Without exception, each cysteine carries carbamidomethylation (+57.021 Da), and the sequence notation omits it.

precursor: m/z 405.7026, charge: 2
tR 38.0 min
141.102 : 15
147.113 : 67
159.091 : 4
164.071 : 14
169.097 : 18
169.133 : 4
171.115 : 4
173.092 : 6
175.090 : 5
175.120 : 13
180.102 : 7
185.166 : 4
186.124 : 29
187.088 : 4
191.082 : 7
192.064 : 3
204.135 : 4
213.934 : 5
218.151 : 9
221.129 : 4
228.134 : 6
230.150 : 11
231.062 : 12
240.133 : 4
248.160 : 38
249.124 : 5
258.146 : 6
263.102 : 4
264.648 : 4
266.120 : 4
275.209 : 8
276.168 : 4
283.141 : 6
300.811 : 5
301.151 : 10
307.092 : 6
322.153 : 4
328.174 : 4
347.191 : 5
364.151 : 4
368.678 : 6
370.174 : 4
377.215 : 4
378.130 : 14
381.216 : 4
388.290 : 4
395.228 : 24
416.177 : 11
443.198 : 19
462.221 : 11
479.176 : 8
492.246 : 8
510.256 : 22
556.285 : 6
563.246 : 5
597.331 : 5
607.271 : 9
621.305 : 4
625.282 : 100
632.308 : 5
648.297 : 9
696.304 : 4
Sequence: GKDDFTK [confident, 98%]
Mods: none | Calculated mass: 809.3919 Da | Share of listed intensity explained: 64% | Bonds covered: 5 of 6 | Protein's organism: Rattus norvegicus | Neutral mass: 809.391 Da | Stretches of unproven order: G1-K2
Peak labels: y_5 (625.282), y_1 (147.113), y_2 (248.160), b_2 (186.124), y_3 (395.228), y_4 (510.256), b_2-NH3 (169.097), internal DDF (378.130), internal DD (231.062), y_2-H2O (230.150), b_4 (416.177), b_3 (301.151), y_5-H2O (607.271), y_4-H2O (492.246), internal DDFT (479.176), y_6-NH3^2+ (368.678), b_3-H2O (283.141), internal FT (249.124), b_5 (563.246), internal DF (263.102), internal FT-CO (221.129), internal DFT (364.151), y_3-H2O (377.215)

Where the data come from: The biological source of the sample is Rattus norvegicus. The sample: strain: Sprague-Dawley; material: liver; treatment: none (standard diet alone); dose: 0 mg/kg body weight; medium: standard diet; time: 12 weeks. The proteins had been digested by trypsin. Recorded with HCD fragmentation (instrument: Q Exactive).